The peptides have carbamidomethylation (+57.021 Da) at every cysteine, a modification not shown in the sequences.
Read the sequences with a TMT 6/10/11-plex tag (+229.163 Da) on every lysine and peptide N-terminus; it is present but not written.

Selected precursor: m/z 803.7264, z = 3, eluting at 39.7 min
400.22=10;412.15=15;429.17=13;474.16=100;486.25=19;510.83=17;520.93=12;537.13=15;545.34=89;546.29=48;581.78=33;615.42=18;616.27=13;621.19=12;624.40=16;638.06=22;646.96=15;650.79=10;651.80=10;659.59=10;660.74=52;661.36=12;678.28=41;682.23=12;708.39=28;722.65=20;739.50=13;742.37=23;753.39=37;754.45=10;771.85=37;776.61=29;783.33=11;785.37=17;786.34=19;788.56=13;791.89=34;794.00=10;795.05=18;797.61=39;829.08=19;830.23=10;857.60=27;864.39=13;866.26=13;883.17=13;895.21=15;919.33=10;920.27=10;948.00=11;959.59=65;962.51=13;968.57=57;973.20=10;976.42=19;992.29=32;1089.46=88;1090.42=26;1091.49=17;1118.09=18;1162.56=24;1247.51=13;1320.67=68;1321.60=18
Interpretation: GAAGPP[Oxidation]GPP[Oxidation]GAAGTP[Oxidation]GLQGM[Oxidation]P[Oxidation]GER (leaning, 70%)
Precursor neutral mass: 2408.157 Da
Fragment matches:
m/z 474.16: y4
m/z 621.19: y5
m/z 678.28: y6
m/z 919.33: y8
m/z 976.42: y9
m/z 1089.46: y10
m/z 545.34: y10++
m/z 1247.51: y12
m/z 624.40: y12++
m/z 829.08: y17++
m/z 962.51: y20++
m/z 429.17: b3
m/z 486.25: b4
m/z 753.39: b7
m/z 1162.56: b12
m/z 581.78: b12++
m/z 1320.67: b14
m/z 660.74: b14++
m/z 895.21: b19++
m/z 968.57: b20++
m/z 1118.09: b23++
m/z 615.42: y12-H2O++
m/z 708.39: b15-H2O++
m/z 959.59: b20-H2O++
m/z 857.60: y18++ or b18-H2O++
m/z 797.61: parent-H2O+++
m/z 754.45: b7 13C
m/z 1090.42: y10 13C
m/z 1321.60: b14 13C

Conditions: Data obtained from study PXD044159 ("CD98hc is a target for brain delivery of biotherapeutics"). The specimen is from Homo sapiens. Enzyme: trypsin. Peptides were fragmented with CID and the spectra were recorded on Orbitrap Fusion. Expect fragment mass errors of up to 0.5 m/z.